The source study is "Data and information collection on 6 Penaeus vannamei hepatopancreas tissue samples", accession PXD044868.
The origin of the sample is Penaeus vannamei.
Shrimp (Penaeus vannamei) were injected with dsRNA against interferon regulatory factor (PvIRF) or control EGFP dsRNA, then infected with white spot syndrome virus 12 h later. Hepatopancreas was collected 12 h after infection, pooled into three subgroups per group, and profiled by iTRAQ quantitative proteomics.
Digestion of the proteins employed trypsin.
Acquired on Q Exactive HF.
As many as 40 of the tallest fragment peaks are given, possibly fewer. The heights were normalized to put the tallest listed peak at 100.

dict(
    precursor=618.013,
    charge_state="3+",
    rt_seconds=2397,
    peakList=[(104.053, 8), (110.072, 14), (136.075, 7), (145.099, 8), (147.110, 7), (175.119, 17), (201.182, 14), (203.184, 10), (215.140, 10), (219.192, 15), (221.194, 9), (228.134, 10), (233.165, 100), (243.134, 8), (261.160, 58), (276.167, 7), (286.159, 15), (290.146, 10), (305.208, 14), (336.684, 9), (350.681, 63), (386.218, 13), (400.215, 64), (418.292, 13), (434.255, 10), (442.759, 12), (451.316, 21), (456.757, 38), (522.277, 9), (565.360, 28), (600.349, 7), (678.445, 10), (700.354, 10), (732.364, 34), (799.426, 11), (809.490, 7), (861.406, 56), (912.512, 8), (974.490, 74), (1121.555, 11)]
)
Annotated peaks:
451.32: y1
565.36: y2
678.45: y3
809.49: y4
434.26: b1
286.16: b2^2
700.35: b3
350.68: b3^2
799.43: b4
400.22: b4^2
912.51: b5
456.76: b5^2
522.28: b6^2
104.05: imm M
110.07: imm H
Suggested sequence: (itraq8)-EHEVIMMINK(itraq8) (99%)
Molecular formula: C67[13C]14H138N20[15N]2O22S2 | Calculated mass: 1851.0208 Da | Matched intensity: 37% | Bonds covered: 9 of 9 | Protein: Dystonin (C7M84_001424, A0A423TTR8) | Position in protein: 1517-1526 | Protein's organism: Penaeus vannamei | Observed mass: 1851.017 Da | Order not shown by the fragments: none